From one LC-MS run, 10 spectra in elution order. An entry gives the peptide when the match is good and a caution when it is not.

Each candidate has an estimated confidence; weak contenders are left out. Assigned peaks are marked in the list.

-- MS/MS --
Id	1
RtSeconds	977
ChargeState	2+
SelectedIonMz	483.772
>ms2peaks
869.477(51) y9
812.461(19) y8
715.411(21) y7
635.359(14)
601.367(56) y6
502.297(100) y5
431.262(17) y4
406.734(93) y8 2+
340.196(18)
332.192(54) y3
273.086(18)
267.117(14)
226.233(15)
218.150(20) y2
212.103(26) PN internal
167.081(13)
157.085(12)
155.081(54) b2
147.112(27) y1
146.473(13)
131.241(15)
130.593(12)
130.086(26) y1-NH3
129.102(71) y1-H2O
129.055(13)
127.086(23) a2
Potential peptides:
  PGPNVAVNAK (0.99)
Mods: none
Cleavages seen: 9 of 9
Protein's organism: Homo sapiens

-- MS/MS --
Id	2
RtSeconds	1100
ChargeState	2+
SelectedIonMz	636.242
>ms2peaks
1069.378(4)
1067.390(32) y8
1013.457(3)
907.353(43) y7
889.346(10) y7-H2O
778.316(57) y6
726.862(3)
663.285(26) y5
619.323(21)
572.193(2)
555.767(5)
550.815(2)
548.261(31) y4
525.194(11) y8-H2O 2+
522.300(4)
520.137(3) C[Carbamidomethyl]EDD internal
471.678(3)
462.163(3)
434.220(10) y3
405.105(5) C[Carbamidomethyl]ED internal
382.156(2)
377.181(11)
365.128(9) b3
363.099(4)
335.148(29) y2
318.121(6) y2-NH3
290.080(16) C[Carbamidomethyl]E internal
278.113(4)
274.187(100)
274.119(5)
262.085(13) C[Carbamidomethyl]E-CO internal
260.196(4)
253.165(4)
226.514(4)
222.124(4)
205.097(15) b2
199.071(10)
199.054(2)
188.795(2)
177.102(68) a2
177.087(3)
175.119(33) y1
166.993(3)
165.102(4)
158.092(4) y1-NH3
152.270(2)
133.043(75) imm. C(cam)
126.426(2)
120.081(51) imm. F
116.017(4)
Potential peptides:
  GFC[Carbamidomethyl]EDDNVC[Carbamidomethyl]R (0.99)
Mods: carbamidomethylation on C3 and carbamidomethylation on C9
Cleavages seen: 8 of 9
Protein's organism: Homo sapiens

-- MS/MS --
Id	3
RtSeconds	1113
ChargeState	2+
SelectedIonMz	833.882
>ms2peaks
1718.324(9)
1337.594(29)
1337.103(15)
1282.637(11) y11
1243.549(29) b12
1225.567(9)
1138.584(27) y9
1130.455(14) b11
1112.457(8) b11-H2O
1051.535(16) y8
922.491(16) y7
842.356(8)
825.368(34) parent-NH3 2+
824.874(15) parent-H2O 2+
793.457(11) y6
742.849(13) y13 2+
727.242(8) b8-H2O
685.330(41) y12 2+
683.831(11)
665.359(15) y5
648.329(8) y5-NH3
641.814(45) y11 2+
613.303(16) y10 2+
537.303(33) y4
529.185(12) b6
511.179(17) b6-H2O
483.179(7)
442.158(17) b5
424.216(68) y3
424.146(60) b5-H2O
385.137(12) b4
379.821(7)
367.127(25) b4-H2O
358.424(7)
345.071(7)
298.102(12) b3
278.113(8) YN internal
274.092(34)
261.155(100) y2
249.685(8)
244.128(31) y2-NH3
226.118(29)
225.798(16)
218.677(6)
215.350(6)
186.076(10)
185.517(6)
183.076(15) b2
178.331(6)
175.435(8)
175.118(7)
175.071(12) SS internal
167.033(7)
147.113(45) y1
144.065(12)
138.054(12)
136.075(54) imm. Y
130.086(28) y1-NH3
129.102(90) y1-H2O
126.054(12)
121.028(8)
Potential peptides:
  [Gln->pyro-Glu]-QADSGSSEEKQLYNK (0.99)
Mods: cyclisation to pyroglutamate on the N-terminus
Cleavages seen: 13 of 14
Protein's organism: Homo sapiens

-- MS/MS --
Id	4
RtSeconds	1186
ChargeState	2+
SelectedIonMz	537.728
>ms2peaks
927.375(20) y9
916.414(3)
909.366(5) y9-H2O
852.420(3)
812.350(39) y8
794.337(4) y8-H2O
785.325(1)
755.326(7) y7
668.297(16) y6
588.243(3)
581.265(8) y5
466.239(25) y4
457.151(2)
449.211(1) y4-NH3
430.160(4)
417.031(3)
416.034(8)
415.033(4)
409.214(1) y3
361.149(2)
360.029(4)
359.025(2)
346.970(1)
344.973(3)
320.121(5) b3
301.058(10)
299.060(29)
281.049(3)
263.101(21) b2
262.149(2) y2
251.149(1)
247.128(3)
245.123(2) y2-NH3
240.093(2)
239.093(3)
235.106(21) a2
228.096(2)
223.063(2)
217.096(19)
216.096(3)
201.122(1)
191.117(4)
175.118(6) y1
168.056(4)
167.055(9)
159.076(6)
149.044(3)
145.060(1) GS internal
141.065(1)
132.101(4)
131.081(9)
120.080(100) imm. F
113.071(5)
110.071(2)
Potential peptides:
  FDGSSDGFSR (0.99)
Mods: none
Cleavages seen: 9 of 9
Protein's organism: Homo sapiens

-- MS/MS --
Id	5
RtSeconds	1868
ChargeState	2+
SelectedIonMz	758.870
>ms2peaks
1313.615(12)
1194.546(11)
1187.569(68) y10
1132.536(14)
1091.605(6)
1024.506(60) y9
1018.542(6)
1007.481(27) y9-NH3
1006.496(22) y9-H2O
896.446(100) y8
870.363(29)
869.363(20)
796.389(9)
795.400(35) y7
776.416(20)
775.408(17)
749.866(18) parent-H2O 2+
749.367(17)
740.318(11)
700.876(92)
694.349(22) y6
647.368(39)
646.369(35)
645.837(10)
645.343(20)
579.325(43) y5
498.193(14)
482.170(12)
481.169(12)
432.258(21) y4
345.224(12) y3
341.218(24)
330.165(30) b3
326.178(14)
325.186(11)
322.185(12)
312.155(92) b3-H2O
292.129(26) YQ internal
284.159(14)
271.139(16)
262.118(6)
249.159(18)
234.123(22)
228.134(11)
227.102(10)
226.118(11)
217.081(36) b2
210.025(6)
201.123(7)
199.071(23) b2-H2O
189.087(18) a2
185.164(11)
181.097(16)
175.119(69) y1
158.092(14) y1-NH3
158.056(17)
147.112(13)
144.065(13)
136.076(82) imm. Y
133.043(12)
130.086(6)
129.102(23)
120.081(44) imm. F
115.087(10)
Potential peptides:
  DTIYQTTDFSGIR (0.99)
Mods: none
Cleavages seen: 10 of 12
Protein's organism: Homo sapiens

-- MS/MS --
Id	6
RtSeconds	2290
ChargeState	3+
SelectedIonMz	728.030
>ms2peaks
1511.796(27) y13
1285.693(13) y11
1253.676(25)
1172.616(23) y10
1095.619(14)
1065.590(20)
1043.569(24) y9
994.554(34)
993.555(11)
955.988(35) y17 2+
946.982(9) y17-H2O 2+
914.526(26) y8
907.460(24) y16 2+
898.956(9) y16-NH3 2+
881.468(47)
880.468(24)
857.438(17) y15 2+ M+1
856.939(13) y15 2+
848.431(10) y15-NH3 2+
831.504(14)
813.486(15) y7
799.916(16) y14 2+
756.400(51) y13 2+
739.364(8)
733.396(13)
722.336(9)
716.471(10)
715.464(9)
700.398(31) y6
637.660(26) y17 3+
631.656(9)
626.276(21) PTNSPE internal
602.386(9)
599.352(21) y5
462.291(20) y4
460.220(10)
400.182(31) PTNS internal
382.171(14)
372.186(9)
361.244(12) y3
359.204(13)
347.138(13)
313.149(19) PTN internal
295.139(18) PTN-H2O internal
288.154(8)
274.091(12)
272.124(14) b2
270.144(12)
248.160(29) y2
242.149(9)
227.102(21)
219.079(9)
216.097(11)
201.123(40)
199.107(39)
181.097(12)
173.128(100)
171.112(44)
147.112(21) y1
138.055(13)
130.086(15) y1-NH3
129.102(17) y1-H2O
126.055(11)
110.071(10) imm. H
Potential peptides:
  [Carbamyl]-DIPTNSPELEETLTHTITK (0.90)
Mods: carbamylation on the N-terminus
Cleavages seen: 16 of 18
Protein's organism: Homo sapiens

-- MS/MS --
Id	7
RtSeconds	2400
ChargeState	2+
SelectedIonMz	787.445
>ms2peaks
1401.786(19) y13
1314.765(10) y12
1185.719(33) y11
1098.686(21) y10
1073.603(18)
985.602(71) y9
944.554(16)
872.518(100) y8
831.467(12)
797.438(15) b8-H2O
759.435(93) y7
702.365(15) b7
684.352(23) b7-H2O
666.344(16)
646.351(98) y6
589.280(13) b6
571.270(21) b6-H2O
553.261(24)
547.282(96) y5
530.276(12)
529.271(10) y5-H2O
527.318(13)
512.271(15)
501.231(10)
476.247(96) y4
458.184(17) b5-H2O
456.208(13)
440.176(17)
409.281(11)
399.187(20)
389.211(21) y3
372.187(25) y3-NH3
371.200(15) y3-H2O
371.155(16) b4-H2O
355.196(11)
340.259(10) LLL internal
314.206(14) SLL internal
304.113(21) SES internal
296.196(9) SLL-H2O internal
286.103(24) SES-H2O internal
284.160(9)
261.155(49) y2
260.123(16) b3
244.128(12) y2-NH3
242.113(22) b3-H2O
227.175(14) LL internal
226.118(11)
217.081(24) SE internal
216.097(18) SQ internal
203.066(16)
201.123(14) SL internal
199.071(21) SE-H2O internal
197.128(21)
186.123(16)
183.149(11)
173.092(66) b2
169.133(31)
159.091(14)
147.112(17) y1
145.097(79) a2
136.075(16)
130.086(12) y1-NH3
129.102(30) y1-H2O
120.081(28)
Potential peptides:
  TASESLLLLVASQNK (0.99)
Mods: none
Cleavages seen: 13 of 14
Protein's organism: Homo sapiens

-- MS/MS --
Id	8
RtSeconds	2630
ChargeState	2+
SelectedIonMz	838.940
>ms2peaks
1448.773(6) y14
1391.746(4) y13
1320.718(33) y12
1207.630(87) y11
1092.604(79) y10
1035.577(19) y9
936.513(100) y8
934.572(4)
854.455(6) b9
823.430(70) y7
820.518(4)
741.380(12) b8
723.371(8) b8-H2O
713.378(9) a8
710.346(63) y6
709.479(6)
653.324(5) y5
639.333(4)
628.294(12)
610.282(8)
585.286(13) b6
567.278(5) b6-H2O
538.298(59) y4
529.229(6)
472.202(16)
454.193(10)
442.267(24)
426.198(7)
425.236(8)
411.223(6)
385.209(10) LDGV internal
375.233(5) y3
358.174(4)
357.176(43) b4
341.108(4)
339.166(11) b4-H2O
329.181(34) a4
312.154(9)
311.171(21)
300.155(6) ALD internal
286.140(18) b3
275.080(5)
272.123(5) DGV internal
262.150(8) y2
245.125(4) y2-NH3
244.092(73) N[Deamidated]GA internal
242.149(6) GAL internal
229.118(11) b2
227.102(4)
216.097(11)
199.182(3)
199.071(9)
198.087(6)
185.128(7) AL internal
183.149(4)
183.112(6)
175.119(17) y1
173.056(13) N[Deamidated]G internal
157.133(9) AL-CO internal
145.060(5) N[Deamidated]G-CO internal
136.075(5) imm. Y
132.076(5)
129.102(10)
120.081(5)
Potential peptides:
  LN[Deamidated]GALDGVILGDYLSR (0.90)
Mods: deamidation on N2
Cleavages seen: 14 of 15
Protein's organism: Homo sapiens

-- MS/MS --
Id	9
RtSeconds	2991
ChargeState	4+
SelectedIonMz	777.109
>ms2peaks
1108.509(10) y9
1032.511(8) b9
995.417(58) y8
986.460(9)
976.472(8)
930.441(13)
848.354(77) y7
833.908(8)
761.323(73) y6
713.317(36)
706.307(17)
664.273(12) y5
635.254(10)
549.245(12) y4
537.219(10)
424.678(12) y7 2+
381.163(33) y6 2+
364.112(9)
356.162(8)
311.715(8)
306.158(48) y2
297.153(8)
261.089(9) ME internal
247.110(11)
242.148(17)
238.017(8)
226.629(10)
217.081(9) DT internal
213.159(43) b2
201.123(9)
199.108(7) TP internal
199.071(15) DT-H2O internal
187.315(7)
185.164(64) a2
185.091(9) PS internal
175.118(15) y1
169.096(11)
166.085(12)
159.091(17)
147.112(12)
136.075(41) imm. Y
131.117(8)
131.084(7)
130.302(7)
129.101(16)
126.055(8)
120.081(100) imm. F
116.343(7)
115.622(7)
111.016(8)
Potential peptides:
  VIETLLM[Oxidation]DTPSSYEAAMELFSPDQDMR (0.65)
  VIETLLMDTPSSYEAAM[Oxidation]ELFSPDQDMR (0.25)
Protein's organism: Homo sapiens

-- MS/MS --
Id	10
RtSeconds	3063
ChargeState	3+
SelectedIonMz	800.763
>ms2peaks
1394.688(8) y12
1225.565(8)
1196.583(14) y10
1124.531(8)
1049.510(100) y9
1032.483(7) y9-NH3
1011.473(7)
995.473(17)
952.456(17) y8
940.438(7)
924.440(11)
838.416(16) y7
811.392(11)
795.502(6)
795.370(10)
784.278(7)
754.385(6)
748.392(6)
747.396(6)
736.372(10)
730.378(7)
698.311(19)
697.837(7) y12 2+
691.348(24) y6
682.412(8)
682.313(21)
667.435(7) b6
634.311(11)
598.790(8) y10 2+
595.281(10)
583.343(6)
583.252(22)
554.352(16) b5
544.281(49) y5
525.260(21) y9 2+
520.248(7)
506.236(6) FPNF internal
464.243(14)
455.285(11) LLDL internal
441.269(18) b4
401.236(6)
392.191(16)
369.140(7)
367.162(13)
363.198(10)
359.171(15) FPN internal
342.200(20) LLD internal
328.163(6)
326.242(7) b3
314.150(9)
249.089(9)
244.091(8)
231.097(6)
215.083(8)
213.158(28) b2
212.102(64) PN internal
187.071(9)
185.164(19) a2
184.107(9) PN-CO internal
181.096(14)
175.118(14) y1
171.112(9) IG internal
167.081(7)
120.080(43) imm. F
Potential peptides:
  VLLDLIGAPNPTFPNFFPNSAR (0.99)
Mods: none
Cleavages seen: 13 of 21
Protein's organism: Homo sapiens

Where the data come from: Sample: Homo sapiens. The sample: material: urine; clinical group: healthy; extract: protein fraction (ultrafiltration retentate, digested); fraction: fraction 3-5; method: LC-MS/MS, Q Exactive. The data were collected using HCD fragmentation.